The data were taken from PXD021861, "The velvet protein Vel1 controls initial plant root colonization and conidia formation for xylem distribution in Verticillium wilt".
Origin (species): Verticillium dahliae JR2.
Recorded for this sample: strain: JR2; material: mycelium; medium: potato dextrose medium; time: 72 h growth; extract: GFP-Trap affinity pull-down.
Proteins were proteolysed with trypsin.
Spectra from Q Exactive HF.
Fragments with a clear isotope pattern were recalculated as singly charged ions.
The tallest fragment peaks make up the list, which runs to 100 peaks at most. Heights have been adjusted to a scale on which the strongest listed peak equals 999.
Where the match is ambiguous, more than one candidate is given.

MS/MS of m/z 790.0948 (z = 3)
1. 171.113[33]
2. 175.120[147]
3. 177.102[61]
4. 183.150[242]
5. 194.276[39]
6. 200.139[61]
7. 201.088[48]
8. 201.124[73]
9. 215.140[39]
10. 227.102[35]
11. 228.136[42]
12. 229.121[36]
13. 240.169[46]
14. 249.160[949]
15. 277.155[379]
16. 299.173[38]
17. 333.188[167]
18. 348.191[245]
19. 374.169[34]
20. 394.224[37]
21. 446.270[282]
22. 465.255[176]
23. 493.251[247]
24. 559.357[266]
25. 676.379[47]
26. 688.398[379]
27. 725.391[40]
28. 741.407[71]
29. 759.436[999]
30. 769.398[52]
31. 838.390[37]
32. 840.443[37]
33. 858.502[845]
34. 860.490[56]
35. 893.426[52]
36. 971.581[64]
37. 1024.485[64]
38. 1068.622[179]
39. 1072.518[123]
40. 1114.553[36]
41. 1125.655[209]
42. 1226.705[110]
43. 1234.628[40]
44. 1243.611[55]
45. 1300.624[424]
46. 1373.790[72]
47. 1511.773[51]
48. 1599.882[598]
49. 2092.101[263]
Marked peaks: 171.11 int AV; 175.12 y1; 200.14 int VQ-CO; 201.09 int AE; 227.10 int PE; 228.14 int VQ; 249.16 a2; 277.16 b2; 299.17 int AVQ; 333.19 y3; 348.19 b3; 374.17 int PEF; 446.27 y4; 559.36 y5; 688.40 y6; 741.41 a7; 759.44 y7; 769.40 b7; 858.50 y8; 971.58 y9; 1068.62 y10; 1125.66 y11; 1226.71 y12; 1243.61 b11; 1300.62 b12; 1373.79 y13; 1599.88 y15; 2092.10 y20
Proposed sequence: YIAVQGHPEFTGPIVAEILASR
How sure: 99%
PTMs: none
Chemical formula: C109H170N28O31
Explained intensity: 82%
Cleavages seen: 15 of 21
Measured neutral mass: 2367.263 Da